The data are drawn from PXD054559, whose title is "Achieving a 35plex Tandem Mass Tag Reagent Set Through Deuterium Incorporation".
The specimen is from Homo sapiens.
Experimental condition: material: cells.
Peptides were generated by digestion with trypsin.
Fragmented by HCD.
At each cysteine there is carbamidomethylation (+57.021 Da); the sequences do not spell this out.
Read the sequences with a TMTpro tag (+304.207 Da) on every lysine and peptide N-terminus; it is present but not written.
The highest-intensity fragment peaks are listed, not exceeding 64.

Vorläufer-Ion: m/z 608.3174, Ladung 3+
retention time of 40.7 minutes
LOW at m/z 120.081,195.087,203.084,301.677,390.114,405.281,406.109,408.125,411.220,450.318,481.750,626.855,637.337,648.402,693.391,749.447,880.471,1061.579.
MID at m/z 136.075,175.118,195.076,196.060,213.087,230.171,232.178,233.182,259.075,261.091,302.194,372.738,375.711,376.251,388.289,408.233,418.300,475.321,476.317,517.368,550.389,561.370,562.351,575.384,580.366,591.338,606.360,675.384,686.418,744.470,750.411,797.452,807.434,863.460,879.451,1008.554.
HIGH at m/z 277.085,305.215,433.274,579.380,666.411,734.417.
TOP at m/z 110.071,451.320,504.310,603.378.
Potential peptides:
#1 QAVM[Oxidation]EM[Oxidation]MSQK | 90%
#2 QAVMEM[Oxidation]M[Oxidation]SQK | 5%
The peaks do not settle the modification site.
Modified residues: oxidation on M4 and oxidation on M6 | Chemical formula: C63[13C]14H133N15[15N]4O24S3 | Mass error: +1.1 ppm | Share of listed intensity explained: 57% | Cleavages seen: 9 of 9 | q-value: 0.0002 | From protein: Prefoldin subunit 5 (PFDN5, Q99471) | Observed mass: 1821.930 Da | Order not shown by the fragments: none
Assigned peaks (best match):
259.08,internal-M[Oxidation]E-H2O
277.09,internal-M[Oxidation]E
305.22,whole tag
390.11,internal-EM[Oxidation]M-H2O
405.28,a_1
408.13,internal-EM[Oxidation]M
433.27,b_1
451.32,y_1
476.32,a_2
504.31,b_2
561.37,y_2-H2O
562.35,y_2-NH3
575.38,a_3
579.38,y_2
603.38,b_3
648.40,y_3-H2O
666.41,y_3
686.42,b_4-CH4SO
750.41,b_4
797.45,y_4
879.45,b_5